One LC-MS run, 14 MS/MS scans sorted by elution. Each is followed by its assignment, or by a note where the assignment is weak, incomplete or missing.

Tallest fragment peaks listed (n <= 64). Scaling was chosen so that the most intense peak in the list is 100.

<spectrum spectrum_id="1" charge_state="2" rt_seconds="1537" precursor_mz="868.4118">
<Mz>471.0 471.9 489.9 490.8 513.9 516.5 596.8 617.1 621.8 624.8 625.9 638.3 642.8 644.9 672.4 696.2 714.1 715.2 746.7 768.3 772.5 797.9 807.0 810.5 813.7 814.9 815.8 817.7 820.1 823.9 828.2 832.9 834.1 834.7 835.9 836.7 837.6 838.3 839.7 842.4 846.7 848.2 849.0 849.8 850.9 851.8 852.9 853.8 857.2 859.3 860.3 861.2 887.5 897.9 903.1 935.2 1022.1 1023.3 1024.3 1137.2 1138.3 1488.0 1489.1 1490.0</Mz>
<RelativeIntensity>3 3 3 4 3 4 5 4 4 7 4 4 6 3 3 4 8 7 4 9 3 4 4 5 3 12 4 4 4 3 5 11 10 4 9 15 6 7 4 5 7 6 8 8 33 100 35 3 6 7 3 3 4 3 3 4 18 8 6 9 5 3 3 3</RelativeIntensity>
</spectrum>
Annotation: y5 at 638.3 | y8 +APE at 935.2 | y9 +S at 1022.1 | y10 +N[Deamidated] at 1137.2 | y14²⁺ at 768.3 | y15²⁺ +E at 832.9 | b5 at 471.0 | b7 +KN[Deamidated] at 714.1 | b7-H2O at 696.2 | y9 iso1 at 1023.3 | y10 iso1 at 1138.3
Proposed sequence: AEGVNKN[Deamidated]SAPEFQDTK
Confidence: 0.90
Other possibilities: AEGVN[Deamidated]KNSAPEFQDTK, 0.05
The doubt is over which residue is modified.
Mods: deamidation on N7
Bonds covered: 7 of 15
Measured neutral mass: 1734.809 Da

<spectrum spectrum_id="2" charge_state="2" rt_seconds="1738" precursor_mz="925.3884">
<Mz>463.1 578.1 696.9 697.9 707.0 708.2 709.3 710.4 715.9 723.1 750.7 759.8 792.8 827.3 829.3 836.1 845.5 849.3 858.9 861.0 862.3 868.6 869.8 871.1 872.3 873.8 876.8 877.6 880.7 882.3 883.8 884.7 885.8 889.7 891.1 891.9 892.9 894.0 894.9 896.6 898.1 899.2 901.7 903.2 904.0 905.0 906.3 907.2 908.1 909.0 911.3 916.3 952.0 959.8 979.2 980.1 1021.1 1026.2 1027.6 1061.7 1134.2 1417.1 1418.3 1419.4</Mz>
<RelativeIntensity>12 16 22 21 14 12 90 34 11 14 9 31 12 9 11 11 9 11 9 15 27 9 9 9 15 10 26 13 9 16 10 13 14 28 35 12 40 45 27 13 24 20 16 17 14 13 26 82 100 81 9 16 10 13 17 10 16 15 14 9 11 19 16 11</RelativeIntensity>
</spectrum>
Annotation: y4 at 463.1 | y5 +N[Deamidated] at 578.1 | y6 +E at 707.0 | y7 +E at 836.1 | y8 +A at 907.2 | y9 +N at 1021.1 | y10 +L at 1134.2 | y13²⁺ +PGE at 709.3 | y14²⁺ +T at 759.8 | b8 at 829.3 | precursor-H2O²⁺ at 916.3
Proposed sequence: TDDTPGELNAEEN[Deamidated]SSNR
Confidence: 0.80
Other possibilities: TDDTPGELNAEENSSN[Deamidated]R, 0.20
The doubt is over which residue is modified.
Measured neutral mass: 1848.762 Da

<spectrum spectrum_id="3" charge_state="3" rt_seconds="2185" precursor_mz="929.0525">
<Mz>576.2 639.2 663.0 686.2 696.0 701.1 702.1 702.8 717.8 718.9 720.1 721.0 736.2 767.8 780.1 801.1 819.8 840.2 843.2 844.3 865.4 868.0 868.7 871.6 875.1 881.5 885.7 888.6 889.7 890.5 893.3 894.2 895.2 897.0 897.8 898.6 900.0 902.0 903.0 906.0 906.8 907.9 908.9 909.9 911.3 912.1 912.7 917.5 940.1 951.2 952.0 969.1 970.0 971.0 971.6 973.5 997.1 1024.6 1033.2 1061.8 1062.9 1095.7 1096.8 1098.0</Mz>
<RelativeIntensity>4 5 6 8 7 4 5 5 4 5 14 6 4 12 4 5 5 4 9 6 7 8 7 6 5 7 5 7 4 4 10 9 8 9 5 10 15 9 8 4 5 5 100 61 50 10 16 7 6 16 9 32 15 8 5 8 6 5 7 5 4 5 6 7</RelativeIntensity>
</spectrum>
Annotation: y5 at 576.2 | y7 +GS at 720.1 | y15²⁺ at 767.8 | y18²⁺ +PGQ at 908.9 | b10 at 969.1 | y18-H2O²⁺ at 900.0 | y7 iso1 at 721.0 | b10 iso1 at 970.0
Proposed sequence: SETGGYGSTEPGQYGSETGGYGSTEGNR
Confidence: 0.90
Mods: none
Bonds covered: 4 of 27
Measured neutral mass: 2784.136 Da

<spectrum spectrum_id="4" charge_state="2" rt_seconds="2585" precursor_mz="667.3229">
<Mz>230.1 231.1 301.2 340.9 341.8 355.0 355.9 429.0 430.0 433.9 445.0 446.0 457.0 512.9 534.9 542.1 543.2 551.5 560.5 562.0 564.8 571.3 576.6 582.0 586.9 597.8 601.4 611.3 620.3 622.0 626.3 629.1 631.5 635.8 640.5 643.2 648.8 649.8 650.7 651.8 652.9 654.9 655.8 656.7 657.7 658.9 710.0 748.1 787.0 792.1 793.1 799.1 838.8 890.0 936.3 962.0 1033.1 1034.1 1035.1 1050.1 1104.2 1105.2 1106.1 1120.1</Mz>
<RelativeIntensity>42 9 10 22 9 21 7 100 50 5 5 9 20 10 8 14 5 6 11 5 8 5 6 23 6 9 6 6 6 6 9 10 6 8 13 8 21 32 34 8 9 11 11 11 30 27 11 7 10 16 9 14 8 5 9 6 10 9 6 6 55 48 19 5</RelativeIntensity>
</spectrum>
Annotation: y2 +PN at 230.1 | y5 +YAA at 534.9 | y7 +EQ at 792.1 | b5 at 429.0 | b6 +L at 542.1 | b8 +EQ at 799.1 | b11 +YAA at 1104.2 | y4-NH3 at 355.0 | b4-NH3 at 340.9 | y4-NH3 iso1 at 355.9 | b6 iso1 at 543.2 | y7 iso1 at 793.1 | b11 iso1 at 1105.2
Proposed sequence: AQASALEQYAAPN
Confidence: 0.95
Mods: none
Bonds covered: 4 of 12
Measured neutral mass: 1332.631 Da

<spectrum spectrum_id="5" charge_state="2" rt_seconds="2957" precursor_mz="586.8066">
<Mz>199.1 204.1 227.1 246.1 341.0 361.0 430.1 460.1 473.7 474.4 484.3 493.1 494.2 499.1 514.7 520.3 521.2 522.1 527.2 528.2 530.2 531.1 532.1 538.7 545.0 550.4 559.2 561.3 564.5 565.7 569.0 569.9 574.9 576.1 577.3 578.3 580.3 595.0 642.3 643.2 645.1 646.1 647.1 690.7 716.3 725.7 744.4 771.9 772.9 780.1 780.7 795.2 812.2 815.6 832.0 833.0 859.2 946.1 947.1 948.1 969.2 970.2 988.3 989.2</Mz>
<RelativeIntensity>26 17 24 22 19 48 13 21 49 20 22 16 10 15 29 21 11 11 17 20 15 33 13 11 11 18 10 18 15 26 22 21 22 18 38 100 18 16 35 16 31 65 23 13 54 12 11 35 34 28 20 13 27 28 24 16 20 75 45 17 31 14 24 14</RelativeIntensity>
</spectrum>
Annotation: y2 +AR at 246.1 | y3 +N[Deamidated] at 361.0 | y4 +V at 460.1 | y5 +A at 531.1 | y6 +D at 646.1 | y8 +NW at 946.1 | y8²⁺ at 473.7 | y9²⁺ +I at 530.2 | b2 +LI at 227.1 | b3 +N at 341.0 | b4 +W at 527.2 | b5 +D at 642.3 | b7 +AV at 812.2 | b7-NH3 at 795.2 | a2 at 199.1 | a4 at 499.1 | y5 iso1 at 532.1 | b5 iso1 at 643.2 | y6 iso1 at 647.1 | y8 iso1 at 947.1
Proposed sequence: LINWDAVN[Deamidated]AR
Confidence: 0.98
Mods: deamidation on N8
Bonds covered: 8 of 9
Measured neutral mass: 1171.599 Da

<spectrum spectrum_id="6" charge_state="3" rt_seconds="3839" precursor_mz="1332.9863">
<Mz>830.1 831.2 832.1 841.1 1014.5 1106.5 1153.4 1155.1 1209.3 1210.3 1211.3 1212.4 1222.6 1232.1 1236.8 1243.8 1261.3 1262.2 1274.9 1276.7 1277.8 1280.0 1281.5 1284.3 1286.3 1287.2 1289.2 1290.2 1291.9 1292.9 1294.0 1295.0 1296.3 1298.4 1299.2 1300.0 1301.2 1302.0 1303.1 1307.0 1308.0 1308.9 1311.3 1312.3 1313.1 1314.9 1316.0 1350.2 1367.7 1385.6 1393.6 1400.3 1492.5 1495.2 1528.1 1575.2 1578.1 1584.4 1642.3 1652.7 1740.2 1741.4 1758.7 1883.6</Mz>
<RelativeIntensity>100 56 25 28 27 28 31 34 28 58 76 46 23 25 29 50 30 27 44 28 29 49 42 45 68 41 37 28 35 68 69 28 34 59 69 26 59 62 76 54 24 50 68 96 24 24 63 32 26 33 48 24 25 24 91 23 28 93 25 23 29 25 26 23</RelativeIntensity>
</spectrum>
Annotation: y8 at 830.1 | y10 +AL at 1014.5 | y13 +TPV at 1311.3 | y26²⁺ at 1280.0 | y32²⁺ at 1578.1 | y33²⁺ +K at 1642.3 | b8 at 841.1 | b26²⁺ at 1299.2 | b35²⁺ at 1740.2 | y12 or b12 at 1210.3 | y28²⁺ or b28²⁺ at 1393.6 | y8 iso1 at 831.2
Proposed sequence: IGPVDAC[Carbamidomethyl]KPASNDIC[Carbamidomethyl]SANN[Deamidated]GGVSAIQSTPVALPSEATLGR isolated at M+1
Confidence: 0.30
Other possibilities: IGPVDAC[Carbamidomethyl]KPASNDIC[Carbamidomethyl]SANNGGVSAIQ[Deamidated]STPVALPSEATLGR isolated at M+1, 0.05; IGPVDAC[Carbamidomethyl]KPASNDIC[Carbamidomethyl]SAN[Deamidated]NGGVSAIQSTPVALPSEATLGR isolated at M+1, 0.05; none of these, 0.60
Measured neutral mass: 3995.937 Da (M+1 peak)

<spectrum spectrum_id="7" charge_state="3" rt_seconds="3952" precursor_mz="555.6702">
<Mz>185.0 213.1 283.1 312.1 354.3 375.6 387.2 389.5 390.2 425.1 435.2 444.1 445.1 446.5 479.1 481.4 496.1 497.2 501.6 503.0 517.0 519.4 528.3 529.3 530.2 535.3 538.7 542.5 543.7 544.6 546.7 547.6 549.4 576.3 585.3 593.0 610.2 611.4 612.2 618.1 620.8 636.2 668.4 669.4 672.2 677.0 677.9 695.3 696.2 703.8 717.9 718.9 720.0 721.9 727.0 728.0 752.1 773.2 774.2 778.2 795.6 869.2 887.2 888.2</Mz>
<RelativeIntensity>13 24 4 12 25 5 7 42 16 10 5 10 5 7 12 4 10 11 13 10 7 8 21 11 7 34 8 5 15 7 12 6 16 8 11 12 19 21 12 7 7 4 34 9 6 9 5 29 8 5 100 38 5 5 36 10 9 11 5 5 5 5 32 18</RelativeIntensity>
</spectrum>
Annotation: y6 at 672.2 | y7 +T at 773.2 | y7²⁺ at 387.2 | y8 +N at 887.2 | y8²⁺ at 444.1 | y10²⁺ +PA at 528.3 | y11²⁺ +N at 585.3 | y12²⁺ +A at 620.8 | y14²⁺ +VI at 727.0 | b2 +VL at 213.1 | b3 +V at 312.1 | b4 +I at 425.1 | b5 +A at 496.1 | b6 +N at 610.2 | b8 +PA at 778.2 | b8²⁺ at 389.5 | b10²⁺ +NT at 497.2 | y11-H2O²⁺ at 576.3 | y13-H2O²⁺ at 668.4 | y14-H2O²⁺ at 717.9 | a2 at 185.0 | y7 iso1 at 774.2 | y8 iso1 at 888.2
Proposed sequence: VLVIANPANTN[Deamidated]ALILK
Confidence: 0.90
Mods: deamidation on N11
Bonds covered: 8 of 15
Measured neutral mass: 1663.989 Da

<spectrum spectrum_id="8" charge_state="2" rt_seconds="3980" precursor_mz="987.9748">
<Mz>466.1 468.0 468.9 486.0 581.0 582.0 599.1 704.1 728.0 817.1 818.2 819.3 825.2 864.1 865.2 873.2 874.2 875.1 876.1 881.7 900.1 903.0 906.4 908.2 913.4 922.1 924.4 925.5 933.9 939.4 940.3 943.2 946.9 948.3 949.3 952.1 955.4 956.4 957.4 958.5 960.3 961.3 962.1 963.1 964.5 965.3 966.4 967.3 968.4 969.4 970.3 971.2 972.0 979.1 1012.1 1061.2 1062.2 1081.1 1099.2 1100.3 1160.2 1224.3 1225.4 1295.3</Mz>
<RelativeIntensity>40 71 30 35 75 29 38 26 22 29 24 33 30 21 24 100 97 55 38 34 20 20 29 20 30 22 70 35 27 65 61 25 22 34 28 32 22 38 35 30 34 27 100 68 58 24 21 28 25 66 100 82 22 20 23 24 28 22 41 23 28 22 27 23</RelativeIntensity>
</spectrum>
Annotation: y6 at 704.1 | y9 +SGN at 962.1 | y10 +V at 1061.2 | y11 +Y at 1224.3 | y12 +A at 1295.3 | b8 at 913.4 | b9 +V at 1012.1 | b10 +S at 1099.2 | y9 iso1 at 963.1 | b10 iso1 at 1100.3
Proposed sequence: FLEASMAYVSGNPIMTDK isolated at M+1
Confidence: 0.55
Other possibilities: none of these, 0.45
Measured neutral mass: 1973.935 Da (M+1 peak)

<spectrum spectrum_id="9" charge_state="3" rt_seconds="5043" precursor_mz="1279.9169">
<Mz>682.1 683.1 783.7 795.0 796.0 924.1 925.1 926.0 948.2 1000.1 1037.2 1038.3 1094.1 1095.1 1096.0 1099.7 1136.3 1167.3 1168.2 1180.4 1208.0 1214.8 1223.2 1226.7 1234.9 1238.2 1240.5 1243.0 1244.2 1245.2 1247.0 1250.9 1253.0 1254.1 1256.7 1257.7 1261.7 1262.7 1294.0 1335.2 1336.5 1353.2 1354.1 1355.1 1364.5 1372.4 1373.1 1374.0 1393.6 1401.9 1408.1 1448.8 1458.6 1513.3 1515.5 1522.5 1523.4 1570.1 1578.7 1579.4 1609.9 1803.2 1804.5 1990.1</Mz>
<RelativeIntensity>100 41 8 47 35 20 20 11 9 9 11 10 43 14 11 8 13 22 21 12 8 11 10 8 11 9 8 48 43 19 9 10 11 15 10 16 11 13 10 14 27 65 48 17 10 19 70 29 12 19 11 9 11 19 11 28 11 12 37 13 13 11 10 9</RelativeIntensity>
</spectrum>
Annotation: y5 at 682.1 | y6 +L at 795.0 | y7 +E at 924.1 | y8 +L at 1037.2 | y9 +G at 1094.1 | y22²⁺ at 1243.0 | y28²⁺ at 1579.4 | b9 at 925.1 | b11 +EI at 1167.3 | b13 +DA at 1353.2 | b21²⁺ at 1136.3 | b26²⁺ at 1372.4 | b30²⁺ at 1578.7 | y5 iso1 at 683.1 | b9 iso1 at 926.0 | y9 iso1 at 1095.1 | b13 iso1 at 1354.1
Proposed sequence: LIGPNGEEN[Deamidated]EIDAPDDSYILDSAENAGLELPYSC[Carbamidomethyl]R
Confidence: 0.50
Other possibilities: LIGPN[Deamidated]GEENEIDAPDDSYILDSAENAGLELPYSC[Carbamidomethyl]R, 0.20; none of these, 0.30
The doubt is over which residue is modified.
Measured neutral mass: 3836.729 Da

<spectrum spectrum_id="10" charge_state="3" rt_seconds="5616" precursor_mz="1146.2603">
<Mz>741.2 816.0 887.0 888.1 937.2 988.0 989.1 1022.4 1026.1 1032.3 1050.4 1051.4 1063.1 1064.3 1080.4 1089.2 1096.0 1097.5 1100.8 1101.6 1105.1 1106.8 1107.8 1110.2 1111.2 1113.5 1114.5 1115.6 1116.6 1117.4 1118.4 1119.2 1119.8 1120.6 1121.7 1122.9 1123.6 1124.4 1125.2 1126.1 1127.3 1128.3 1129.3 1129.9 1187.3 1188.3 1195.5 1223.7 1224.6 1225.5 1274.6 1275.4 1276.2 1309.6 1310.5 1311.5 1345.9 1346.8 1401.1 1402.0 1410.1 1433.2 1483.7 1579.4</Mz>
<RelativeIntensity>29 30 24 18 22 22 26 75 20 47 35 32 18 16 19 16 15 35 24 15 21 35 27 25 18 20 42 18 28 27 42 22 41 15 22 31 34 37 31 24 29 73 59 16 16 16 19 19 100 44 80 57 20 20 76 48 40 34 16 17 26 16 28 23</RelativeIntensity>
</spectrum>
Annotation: y10 at 1050.4 | y18²⁺ at 937.2 | y20²⁺ +GI at 1022.4 | y24²⁺ at 1224.6 | y25²⁺ +T at 1274.6 | y26²⁺ +A at 1310.5 | y27²⁺ +A at 1345.9 | y28²⁺ +Q at 1410.1 | y29²⁺ +M[Oxidation] at 1483.7 | y30³⁺ +Q at 1032.3 | b22²⁺ at 1124.4 | b31-H2O²⁺ at 1579.4
Proposed sequence: DPEQM[Oxidation]QAATGTMDGIIDTVSAVHPLVPLTGLLK isolated at M+2
Confidence: 0.90
Mods: oxidation on M5
Bonds covered: 11 of 32
Measured neutral mass: 3435.759 Da (M+2 peak)

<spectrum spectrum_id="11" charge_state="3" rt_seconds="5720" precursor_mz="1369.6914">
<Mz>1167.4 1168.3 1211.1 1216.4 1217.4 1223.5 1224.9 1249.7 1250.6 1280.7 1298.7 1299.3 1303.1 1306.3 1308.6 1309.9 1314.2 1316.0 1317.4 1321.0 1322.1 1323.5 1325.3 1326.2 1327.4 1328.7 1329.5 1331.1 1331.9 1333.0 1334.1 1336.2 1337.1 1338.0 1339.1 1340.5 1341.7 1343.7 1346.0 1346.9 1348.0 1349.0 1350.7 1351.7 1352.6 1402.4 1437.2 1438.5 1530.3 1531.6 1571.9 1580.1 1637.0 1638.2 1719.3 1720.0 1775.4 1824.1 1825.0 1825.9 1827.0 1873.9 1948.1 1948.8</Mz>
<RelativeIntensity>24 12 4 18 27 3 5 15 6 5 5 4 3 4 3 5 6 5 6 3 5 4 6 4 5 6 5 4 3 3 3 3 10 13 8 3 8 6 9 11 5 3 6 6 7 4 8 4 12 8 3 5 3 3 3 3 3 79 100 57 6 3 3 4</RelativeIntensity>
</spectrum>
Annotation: y23²⁺ at 1167.4 | y25²⁺ +LI at 1280.7 | y26²⁺ +L at 1337.1 | y28²⁺ +AE at 1437.2 | y30²⁺ +SV at 1530.3 | y32²⁺ +NV at 1637.0 | y35²⁺ +PDY at 1824.1 | y36²⁺ +V at 1873.9 | y36³⁺ at 1249.7
Proposed sequence: VIFVPDYNVSVAELLIPASELSQHISTAGMEASGTSNMK isolated at M+1
Confidence: 0.90
Mods: none
Bonds covered: 8 of 38
Measured neutral mass: 4106.052 Da (M+1 peak)

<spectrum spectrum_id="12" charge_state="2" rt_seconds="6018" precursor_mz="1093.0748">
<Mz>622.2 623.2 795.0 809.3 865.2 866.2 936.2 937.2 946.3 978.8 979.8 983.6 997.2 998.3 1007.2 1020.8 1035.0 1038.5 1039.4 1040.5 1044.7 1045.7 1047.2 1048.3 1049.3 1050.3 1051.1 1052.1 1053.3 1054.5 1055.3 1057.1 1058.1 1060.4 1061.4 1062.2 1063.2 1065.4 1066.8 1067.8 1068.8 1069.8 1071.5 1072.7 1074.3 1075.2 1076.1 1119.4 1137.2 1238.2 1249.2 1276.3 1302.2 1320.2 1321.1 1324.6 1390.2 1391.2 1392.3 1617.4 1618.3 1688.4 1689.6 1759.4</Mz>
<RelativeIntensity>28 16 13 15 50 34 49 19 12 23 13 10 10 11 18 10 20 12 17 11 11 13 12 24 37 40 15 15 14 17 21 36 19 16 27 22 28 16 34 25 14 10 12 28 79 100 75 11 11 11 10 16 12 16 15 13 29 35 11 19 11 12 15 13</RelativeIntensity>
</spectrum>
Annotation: y5 at 622.2 | y7 +GW at 865.2 | y8 +A at 936.2 | y9 +L at 1049.3 | y11 +NL at 1276.3 | y14 +NIN at 1617.4 | y14²⁺ at 809.3 | b9 at 795.0 | b12-NH3 at 1119.4 | y7 iso1 at 866.2 | y8 iso1 at 937.2 | y14 iso1 at 1618.3
Proposed sequence: DGGPVAANINNLLAGWTQVFK
Confidence: 0.75
Other possibilities: none of these, 0.25
Measured neutral mass: 2184.135 Da

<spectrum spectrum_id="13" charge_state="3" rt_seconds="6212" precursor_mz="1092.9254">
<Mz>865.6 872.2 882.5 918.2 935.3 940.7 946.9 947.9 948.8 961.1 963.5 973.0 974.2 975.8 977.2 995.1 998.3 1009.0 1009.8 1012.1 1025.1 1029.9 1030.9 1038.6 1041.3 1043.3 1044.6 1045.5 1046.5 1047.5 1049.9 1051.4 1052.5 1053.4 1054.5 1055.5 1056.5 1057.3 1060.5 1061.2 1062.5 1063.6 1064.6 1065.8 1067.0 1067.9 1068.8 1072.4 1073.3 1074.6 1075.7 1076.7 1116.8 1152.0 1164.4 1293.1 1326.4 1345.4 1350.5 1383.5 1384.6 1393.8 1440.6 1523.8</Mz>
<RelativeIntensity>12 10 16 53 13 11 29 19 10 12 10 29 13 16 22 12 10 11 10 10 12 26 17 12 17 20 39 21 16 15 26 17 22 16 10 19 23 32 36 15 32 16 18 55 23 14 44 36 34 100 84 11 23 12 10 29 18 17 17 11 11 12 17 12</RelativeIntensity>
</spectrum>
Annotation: y10 at 1044.6 | b14 at 1523.8 | b17²⁺ +AQL at 918.2 | b18²⁺ +G at 946.9 | b20²⁺ +PE at 1060.5 | b21²⁺ +L at 1116.8 | b22²⁺ +A at 1152.0 | y10 iso1 at 1045.5
Proposed sequence: FVDNTDPAGIDHQLAQLGPELATTLVIVISK isolated at M+1
Confidence: 0.55
Other possibilities: none of these, 0.45
Measured neutral mass: 3275.754 Da (M+1 peak)

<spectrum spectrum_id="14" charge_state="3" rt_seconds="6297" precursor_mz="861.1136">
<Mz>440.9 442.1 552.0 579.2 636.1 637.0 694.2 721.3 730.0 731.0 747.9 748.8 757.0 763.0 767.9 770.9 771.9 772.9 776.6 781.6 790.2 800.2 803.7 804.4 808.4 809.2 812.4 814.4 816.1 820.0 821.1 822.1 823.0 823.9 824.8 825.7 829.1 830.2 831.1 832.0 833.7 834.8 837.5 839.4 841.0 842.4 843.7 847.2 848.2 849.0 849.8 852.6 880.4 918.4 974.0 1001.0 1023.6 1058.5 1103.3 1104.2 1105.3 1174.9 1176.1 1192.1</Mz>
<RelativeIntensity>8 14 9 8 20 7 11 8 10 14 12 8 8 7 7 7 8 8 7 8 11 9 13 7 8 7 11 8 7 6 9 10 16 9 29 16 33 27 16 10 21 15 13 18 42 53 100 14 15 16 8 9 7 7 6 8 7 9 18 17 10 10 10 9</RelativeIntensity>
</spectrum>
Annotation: y6 at 636.1 | y8 +LV at 848.2 | y11 +PSA at 1103.3 | b7 at 820.0 | b23²⁺ at 1174.9 | y6 iso1 at 637.0
Proposed sequence: VTYVEDIAEGLESAPSALVGLFSGR isolated at M+1
Confidence: 0.30
Other possibilities: none of these, 0.70
Measured neutral mass: 2580.319 Da (M+1 peak)

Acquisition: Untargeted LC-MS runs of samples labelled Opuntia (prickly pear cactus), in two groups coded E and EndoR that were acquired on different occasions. Proteins were digested with trypsin. Fragmentation mode: CID. Low-resolution MS/MS; allow 0.5 m/z on fragment masses.